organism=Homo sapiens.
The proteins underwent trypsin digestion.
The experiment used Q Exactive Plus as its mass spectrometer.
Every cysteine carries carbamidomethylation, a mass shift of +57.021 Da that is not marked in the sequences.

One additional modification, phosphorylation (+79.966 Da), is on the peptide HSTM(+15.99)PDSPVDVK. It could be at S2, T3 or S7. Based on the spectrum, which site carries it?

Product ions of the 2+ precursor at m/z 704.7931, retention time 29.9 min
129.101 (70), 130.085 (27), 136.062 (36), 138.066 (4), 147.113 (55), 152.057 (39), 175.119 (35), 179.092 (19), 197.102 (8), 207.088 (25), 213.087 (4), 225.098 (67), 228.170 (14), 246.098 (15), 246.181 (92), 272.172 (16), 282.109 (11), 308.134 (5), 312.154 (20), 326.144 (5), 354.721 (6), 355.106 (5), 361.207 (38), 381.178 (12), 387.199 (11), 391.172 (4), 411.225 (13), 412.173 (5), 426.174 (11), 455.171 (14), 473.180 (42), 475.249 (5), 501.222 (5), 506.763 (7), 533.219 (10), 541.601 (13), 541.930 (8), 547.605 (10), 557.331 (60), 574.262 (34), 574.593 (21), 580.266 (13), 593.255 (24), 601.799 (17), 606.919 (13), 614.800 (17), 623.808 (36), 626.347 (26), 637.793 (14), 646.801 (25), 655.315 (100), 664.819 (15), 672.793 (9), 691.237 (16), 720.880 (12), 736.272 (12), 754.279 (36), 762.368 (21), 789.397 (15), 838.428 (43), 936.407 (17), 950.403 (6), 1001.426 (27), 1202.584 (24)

Assigned site S7: HSTM(+15.99)PDS(+79.97)PVDVK. The ion evidence from b3 at 326.144, b4 at 473.180 and y8 at 936.407 matches a modified S7 and not a modification on T3. Take b2 at 225.098, b4 at 473.180 and y8 at 936.407: this evidence fits S7 and not S2.

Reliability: 0.99
Assigned peaks:
- 147.113: y1 +K
- 246.181: y2 +V
- 361.207: y3 +D
- 557.331: y5 +PV
- 936.407: y8 +PDS(+79.97)
- 225.098: b2 +HS
- 326.144: b3 +T
- 473.180: b4 +M(+15.99)
- 129.101: y1-H2O
- 130.085: y1-NH3
- 228.170: y2-H2O
- 626.347: y6-H3PO4
- 838.428: y8-H3PO4
- 207.088: b2-H2O
- 308.134: b3-H2O
- 455.171: b4-H2O
- 754.279: b7-H3PO4
- 426.174: b8-H3PO4++
- 950.403: b9-H3PO4
- 533.219: b10-H3PO4++
- 197.102: a2
- 672.793: parent-CH4SO++
- 213.087: internal PD
- 312.154: internal PVD
- 411.225: internal PVDV
- 691.237: internal PDS(+79.97)PVD